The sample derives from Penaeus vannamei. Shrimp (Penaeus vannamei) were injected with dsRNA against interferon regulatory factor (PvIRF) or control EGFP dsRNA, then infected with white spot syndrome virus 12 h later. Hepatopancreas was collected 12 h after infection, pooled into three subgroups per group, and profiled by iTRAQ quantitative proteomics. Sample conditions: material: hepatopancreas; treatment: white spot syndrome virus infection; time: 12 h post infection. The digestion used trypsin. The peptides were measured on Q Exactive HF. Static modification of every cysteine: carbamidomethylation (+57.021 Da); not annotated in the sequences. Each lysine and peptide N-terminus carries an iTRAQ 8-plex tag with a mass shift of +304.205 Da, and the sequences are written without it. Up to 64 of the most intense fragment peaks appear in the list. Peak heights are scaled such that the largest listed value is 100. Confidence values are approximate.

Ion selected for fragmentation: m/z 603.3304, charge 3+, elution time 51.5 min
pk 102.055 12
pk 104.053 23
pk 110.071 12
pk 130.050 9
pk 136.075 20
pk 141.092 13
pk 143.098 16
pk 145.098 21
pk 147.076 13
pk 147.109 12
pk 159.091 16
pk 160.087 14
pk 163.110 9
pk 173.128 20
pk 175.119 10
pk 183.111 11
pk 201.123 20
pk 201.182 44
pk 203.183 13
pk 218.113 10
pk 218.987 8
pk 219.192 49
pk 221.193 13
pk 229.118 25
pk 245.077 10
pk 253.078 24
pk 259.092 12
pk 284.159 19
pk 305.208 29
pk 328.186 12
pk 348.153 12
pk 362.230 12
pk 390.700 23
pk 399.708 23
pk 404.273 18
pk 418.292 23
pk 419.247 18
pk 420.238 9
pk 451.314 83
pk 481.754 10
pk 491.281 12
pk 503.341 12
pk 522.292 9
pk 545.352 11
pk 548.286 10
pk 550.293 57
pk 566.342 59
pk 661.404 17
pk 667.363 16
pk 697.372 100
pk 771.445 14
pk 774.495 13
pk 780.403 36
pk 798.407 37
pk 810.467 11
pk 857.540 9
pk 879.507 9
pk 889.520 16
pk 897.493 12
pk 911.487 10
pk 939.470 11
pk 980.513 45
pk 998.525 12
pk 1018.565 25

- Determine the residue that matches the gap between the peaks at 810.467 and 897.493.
  With a residue mass of 87.032, serine (S) matches the gap of 87.026.

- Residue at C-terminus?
  Lysine, written K.

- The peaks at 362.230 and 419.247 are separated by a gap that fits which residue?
  Gap: 57.017 | Match: glycine (G) | Residue mass: 57.021

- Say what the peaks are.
  immonium M 104.053 | int LS-CO 173.128 | int LS-H2O 183.111 | int LS 201.123 | b1 362.230 | b2 419.247 | y8 3+ 420.238 | y1 451.314 | a3 522.292 | b3 550.293 | y2 566.342 | b4 697.372 | b5-H2O 780.403 | b5 798.407 | y4 810.467 | y5 897.493 | b6 911.487 | b7-H2O 980.513 | b7 998.525

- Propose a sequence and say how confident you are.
  GGMFTLSIMDK
Conf.: 99%